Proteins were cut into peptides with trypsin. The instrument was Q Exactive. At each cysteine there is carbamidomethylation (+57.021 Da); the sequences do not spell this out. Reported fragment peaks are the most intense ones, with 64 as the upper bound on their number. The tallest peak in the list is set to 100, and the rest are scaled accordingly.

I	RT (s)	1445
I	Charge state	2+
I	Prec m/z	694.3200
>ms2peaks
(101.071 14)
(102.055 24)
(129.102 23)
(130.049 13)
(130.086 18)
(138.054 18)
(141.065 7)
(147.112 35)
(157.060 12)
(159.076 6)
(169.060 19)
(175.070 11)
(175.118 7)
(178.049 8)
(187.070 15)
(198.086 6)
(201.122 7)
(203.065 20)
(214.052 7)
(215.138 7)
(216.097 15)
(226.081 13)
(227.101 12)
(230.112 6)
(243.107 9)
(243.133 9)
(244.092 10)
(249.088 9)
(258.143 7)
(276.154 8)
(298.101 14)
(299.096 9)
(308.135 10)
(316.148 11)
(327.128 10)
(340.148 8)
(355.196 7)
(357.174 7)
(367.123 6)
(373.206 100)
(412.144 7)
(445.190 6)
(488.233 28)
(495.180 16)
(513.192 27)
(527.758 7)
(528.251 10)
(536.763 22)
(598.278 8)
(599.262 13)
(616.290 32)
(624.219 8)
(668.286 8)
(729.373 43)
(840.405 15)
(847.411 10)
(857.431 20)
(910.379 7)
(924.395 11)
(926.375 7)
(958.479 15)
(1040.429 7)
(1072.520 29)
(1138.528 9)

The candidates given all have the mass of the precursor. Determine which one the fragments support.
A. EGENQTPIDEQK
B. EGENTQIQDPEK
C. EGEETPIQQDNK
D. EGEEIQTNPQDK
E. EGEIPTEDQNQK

EGENTQIQDPEK, option B. Number of matched b and y ions: 6 for A, 11 for B, 4 for C, 4 for D and 4 for E.

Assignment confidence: confident, 99%
What each peak is:
mz,ion
147.112,y1 +K
276.154,y2 +E
373.206,y3 +P
488.233,y4 +D
616.290,y5 +Q
729.373,y6 +I
857.431,y7 +Q
958.479,y8 +T
1072.520,y9 +N
536.763,y9++
187.070,b2 +EG
129.102,y1-H2O
130.086,y1-NH3
258.143,y2-H2O
355.196,y3-H2O
598.278,y5-H2O
599.262,y5-NH3
840.405,y7-NH3
527.758,y9-H2O++
528.251,y9-NH3++
169.060,b2-H2O
298.101,b3-H2O
412.144,b4-H2O
513.192,b5-H2O
102.055,a1
159.076,a2
198.086,NT-H2O internal
216.097,NT internal
226.081,EN-H2O internal
227.101,PE internal
230.112,TQ internal
244.092,EN internal
357.174,IQD internal
101.071,immonium Q